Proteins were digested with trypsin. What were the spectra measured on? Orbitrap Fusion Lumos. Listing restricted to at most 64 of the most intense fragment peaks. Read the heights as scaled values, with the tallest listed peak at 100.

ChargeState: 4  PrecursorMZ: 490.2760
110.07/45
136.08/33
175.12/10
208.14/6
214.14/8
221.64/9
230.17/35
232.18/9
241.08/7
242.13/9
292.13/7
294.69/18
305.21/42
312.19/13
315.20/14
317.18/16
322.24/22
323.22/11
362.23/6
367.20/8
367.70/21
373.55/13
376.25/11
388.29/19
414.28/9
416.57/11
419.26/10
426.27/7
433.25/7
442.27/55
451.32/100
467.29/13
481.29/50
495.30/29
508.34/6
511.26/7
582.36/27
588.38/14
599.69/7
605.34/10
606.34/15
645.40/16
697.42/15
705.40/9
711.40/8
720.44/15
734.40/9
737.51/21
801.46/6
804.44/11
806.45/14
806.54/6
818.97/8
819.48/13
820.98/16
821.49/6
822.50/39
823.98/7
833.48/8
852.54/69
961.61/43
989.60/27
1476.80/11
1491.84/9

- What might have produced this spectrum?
  [TMTpro]-K[TMTpro]N[Deamidated]HEEEMK[TMTpro]
ID confidence: secure, 99%
Also possible: none

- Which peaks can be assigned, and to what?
  110.07 (H immonium); 305.21 (intact tag); 373.55 (b4³⁺); 416.57 (b5³⁺); 451.32 (y1); 495.30 (b3²⁺); 582.36 (y2); 711.40 (y3); 737.51 (b1); 852.54 (b2); 961.61 (a3); 989.60 (b3)

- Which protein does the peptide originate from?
  Keratin, type I cytoskeletal 24 (Krt24, A1L317), residues 280 to 287 (other genes whose proteins hold it: 4).

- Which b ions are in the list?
  b1, b2, b3, b4 and b5.

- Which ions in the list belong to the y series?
  y1, y2 and y3.